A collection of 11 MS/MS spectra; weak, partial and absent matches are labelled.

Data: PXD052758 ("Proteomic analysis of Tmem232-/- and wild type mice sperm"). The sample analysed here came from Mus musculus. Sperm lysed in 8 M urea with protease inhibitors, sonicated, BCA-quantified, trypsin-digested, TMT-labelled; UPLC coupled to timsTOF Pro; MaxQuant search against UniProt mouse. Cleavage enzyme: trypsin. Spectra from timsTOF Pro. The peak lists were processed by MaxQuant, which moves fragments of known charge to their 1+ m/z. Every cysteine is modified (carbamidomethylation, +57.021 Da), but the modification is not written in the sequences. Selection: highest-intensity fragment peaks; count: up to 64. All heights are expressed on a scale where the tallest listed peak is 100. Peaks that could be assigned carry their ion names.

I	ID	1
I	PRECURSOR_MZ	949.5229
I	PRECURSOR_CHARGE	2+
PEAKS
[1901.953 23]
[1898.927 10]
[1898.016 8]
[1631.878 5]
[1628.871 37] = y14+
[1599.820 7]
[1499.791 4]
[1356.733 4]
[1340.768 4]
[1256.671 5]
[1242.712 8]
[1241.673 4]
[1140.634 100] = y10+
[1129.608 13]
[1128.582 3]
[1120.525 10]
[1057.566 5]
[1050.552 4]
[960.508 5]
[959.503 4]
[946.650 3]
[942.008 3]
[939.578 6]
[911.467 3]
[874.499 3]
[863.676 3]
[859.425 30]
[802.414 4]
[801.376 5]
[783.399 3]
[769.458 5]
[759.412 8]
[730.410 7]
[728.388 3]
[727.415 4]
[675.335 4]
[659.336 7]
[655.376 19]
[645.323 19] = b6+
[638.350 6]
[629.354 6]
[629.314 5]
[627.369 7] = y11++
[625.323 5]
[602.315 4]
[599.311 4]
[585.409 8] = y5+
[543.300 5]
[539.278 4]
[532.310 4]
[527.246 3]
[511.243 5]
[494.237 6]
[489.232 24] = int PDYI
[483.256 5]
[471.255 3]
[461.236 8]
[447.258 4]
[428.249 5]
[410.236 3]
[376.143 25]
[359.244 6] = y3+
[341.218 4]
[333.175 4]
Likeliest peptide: LGVPDYIPSQQDILLAR
Confidence: probable
Intensity explained: 36% | From protein: Guanine nucleotide-binding protein subunit alpha-13 (Gna13, P27601) | Residues: 184-200 | Order not fixed by the main ion series: L1-V3, P4-Y6, P8-D12, L15-R17

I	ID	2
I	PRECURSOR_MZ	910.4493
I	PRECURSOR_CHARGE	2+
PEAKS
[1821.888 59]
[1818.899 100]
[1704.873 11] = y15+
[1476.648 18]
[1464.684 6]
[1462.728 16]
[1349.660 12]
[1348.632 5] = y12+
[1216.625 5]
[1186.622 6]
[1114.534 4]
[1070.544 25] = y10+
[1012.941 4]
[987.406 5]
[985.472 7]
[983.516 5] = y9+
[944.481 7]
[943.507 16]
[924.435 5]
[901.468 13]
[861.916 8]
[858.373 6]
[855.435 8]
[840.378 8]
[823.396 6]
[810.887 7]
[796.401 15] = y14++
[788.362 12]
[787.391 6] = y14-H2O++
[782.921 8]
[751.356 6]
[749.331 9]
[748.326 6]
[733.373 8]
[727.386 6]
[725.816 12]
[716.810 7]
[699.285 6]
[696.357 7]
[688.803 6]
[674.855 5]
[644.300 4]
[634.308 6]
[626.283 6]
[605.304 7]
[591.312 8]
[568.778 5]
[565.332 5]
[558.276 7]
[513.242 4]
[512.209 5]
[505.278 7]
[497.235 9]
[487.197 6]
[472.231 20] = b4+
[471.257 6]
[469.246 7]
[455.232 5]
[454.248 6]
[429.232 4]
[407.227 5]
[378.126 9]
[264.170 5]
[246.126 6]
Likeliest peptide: DLKDFMSVELSDGHVK
Confidence: probable
Intensity explained: 14% | From protein: Laminin subunit alpha-2 (Lama2, Q60675) | Residues: 2380-2395 | Order not fixed by the main ion series: K3-D4, F5-M6, V8-K16

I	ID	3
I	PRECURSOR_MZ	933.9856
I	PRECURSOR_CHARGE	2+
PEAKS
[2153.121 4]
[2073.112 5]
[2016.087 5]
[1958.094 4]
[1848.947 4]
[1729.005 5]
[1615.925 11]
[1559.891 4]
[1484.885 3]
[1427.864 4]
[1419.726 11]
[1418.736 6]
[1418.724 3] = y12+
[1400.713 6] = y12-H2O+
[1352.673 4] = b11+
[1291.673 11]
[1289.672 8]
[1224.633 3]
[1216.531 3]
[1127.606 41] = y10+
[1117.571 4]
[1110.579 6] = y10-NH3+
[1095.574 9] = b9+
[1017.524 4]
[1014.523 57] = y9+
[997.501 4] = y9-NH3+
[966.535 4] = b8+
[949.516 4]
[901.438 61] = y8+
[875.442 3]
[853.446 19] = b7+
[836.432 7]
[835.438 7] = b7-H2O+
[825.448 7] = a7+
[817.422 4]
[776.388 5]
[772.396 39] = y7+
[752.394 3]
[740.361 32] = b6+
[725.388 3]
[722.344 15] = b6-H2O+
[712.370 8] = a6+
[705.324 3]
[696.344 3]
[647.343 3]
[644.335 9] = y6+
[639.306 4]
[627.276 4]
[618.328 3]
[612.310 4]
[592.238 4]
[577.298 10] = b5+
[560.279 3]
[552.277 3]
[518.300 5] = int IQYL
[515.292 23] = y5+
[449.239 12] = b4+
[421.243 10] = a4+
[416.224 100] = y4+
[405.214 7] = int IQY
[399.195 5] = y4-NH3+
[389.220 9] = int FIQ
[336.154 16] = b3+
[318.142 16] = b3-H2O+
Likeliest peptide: TSFIQYLLEQEVPGSR
Confidence: secure
Intensity explained: 77% | From protein: EH domain-containing protein 2 (Ehd2, Q8BH64) | Residues: 72-87 | Order not fixed by the main ion series: T1-F3, P13-R16

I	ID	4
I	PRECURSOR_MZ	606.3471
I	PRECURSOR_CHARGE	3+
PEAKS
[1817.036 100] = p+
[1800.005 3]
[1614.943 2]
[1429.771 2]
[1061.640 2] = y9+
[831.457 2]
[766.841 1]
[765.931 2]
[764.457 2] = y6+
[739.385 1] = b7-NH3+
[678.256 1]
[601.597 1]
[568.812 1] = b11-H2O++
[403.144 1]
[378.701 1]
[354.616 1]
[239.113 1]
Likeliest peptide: RGLEGSRPTVTYVLLR
Confidence: uncertain

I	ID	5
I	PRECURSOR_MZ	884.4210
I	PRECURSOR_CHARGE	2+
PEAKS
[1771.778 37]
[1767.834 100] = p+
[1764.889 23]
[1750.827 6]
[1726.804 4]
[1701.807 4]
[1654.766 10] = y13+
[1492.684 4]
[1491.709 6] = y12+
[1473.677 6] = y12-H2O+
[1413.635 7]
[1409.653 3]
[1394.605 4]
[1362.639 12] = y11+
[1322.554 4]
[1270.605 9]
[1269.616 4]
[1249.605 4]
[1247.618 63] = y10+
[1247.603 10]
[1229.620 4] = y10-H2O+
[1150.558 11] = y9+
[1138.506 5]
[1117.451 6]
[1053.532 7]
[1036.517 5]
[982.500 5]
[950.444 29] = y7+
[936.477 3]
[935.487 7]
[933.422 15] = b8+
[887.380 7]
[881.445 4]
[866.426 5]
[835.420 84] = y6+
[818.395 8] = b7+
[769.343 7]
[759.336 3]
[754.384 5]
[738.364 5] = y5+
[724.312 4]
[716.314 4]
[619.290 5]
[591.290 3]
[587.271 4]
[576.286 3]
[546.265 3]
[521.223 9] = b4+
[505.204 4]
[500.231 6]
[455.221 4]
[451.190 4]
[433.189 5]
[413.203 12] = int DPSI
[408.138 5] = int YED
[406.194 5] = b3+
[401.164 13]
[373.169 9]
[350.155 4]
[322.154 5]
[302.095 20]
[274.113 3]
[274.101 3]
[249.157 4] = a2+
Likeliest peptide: LYEDPSIDPFQCRK
Confidence: secure
Intensity explained: 57% | From protein: Alpha-1-antitrypsin 1-6 (Serpina1f, Q9DCQ7) | Residues: 30-43 | Order not fixed by the main ion series: S6-I7, F10-K14

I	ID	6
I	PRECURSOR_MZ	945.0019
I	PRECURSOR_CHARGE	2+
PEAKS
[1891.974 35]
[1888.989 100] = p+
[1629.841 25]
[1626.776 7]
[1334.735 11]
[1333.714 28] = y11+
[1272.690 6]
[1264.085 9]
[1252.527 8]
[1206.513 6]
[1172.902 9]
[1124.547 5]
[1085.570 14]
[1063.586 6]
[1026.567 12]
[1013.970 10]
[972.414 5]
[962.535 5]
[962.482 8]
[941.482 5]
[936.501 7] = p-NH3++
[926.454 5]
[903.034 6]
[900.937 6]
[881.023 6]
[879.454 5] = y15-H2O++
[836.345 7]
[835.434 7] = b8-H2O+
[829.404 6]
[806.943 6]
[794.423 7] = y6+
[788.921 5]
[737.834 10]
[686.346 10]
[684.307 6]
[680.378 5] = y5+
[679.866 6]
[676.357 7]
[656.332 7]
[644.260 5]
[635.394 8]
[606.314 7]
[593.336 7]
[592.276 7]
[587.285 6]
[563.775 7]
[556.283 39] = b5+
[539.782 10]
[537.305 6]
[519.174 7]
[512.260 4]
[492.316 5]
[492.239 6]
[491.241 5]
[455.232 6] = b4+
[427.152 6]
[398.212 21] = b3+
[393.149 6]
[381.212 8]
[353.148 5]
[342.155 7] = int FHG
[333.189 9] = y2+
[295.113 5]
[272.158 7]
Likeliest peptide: LFHGTPVTIENFLSWK
Confidence: probable
Intensity explained: 37% | From protein: RWD domain-containing protein 1 (Rwdd1, Q9CQK7) | Residues: 140-155 | Order not fixed by the main ion series: L1-H3, P6-E10, F12-S14, W15-K16

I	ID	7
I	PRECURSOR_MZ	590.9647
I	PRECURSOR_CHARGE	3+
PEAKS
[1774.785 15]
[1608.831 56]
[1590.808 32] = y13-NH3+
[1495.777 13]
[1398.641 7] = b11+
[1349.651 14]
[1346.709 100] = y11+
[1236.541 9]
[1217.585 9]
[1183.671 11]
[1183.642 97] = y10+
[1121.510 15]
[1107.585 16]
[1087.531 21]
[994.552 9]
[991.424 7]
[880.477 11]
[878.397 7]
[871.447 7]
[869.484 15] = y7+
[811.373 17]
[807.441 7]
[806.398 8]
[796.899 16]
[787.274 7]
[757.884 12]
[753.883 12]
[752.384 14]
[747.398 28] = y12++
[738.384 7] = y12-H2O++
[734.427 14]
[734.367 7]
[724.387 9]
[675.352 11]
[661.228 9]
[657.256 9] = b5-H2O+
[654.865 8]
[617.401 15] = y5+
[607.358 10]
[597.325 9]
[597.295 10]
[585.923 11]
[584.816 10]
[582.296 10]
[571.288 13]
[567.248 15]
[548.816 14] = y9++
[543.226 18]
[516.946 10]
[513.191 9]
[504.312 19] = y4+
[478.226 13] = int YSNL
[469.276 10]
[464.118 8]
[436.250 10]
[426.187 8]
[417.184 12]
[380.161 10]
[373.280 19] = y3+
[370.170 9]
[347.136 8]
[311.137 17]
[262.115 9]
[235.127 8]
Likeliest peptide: YNFYSNLHDIMLLK
Confidence: secure
Intensity explained: 38% | From protein: Mast cell protease 4 (Mcpt4, P21812) | Residues: 101-114 | Order not fixed by the main ion series: Y1-N2, N6-L7, H8-D9, L12-K14

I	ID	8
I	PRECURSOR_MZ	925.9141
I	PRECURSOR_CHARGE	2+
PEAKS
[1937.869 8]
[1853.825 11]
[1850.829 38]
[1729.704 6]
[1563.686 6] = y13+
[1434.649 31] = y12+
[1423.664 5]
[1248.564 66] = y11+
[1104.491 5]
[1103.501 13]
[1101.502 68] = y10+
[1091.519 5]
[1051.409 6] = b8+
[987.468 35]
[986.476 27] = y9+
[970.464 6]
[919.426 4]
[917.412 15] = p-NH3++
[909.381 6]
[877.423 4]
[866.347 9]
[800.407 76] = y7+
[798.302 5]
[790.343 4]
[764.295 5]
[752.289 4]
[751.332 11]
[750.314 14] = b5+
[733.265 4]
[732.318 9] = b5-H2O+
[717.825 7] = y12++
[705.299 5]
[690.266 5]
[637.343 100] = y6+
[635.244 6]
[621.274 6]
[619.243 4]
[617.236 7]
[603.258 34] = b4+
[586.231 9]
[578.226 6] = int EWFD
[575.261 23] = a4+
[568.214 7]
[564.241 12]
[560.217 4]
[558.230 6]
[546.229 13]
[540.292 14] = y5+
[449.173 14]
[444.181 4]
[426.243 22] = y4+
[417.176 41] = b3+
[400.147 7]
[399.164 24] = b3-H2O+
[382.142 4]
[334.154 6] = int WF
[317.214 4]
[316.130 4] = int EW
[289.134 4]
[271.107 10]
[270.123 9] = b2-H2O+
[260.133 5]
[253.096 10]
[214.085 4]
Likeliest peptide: WTEWFDADYPNPGPR
Confidence: secure
Intensity explained: 64% | From protein: Mucin-2 (Muc5b, E9Q5I3) | Residues: 3779-3793 | Order not fixed by the main ion series: W1-T2, A7-D8, P12-R15

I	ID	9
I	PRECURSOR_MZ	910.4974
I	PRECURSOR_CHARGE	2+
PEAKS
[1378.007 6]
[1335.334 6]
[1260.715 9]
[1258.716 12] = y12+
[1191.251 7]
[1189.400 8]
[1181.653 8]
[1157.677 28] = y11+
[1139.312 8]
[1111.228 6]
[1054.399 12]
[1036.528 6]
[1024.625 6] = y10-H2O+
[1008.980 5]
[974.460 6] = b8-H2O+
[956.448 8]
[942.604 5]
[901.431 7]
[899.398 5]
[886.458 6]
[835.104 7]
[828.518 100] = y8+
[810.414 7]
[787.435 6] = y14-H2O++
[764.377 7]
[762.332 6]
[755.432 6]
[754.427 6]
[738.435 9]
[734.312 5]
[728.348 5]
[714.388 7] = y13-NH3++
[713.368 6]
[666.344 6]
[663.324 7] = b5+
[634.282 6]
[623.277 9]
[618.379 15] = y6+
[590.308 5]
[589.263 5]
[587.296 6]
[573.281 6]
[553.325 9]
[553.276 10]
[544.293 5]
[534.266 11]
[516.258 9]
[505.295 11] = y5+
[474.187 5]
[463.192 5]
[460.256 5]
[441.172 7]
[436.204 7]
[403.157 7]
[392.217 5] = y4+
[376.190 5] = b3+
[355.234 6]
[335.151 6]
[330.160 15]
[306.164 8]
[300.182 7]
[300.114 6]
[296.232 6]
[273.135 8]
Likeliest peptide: VEFWTDTLPLILSASK
Confidence: probable
Intensity explained: 37% | From protein: Carboxylesterase 5A (Ces5a, Q6AW46) | Residues: 536-551 | Order not fixed by the main ion series: V1-F3, D6-L8, P9-L10, S13-K16

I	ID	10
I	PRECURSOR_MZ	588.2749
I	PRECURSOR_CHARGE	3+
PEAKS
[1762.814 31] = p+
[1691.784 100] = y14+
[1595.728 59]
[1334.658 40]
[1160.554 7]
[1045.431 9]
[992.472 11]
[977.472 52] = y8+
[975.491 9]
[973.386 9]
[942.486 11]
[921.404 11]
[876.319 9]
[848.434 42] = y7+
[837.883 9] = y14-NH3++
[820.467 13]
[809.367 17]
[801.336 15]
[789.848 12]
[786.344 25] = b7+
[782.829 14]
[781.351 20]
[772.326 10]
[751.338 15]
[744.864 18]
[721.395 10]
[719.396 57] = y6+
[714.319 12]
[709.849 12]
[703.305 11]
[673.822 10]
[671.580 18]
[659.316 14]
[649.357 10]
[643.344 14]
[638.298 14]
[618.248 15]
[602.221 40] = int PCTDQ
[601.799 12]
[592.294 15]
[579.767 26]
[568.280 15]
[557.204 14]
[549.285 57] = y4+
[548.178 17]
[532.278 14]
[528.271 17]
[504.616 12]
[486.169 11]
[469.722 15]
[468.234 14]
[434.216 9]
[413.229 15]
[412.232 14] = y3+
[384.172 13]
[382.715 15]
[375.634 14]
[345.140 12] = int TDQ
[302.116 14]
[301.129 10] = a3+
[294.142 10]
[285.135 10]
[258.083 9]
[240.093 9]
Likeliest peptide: APCTDQLEEAVHHQK
Confidence: probable
Intensity explained: 37% | From protein: ATP-binding cassette sub-family B member 5 (Abcb5, B5X0E4) | Residues: 657-671 | Order not fixed by the main ion series: P2-L7, A10-V11, H13-K15

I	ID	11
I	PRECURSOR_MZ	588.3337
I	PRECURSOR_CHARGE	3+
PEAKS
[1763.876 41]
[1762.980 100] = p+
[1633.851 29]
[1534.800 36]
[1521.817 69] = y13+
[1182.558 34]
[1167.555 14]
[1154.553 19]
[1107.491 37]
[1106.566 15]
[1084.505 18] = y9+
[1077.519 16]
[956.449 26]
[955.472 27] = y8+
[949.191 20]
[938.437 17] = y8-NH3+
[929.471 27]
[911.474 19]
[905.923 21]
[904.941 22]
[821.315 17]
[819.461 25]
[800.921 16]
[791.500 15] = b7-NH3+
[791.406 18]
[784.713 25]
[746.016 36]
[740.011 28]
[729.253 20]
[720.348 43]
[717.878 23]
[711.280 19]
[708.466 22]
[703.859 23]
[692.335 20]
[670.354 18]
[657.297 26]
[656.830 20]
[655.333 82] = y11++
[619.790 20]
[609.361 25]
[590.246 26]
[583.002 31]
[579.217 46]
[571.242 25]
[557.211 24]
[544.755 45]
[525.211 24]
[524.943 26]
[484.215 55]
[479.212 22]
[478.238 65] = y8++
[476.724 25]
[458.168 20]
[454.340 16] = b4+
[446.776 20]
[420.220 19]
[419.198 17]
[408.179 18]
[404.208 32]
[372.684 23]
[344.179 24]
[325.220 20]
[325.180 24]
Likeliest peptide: KIVIKPEPNLFHDGR
Confidence: probable
Intensity explained: 23% | From protein: Laminin subunit alpha-2 (Lama2, Q60675) | Residues: 2604-2618 | Order not fixed by the main ion series: K1-I2, V3-I4, K5-P6, P8-R15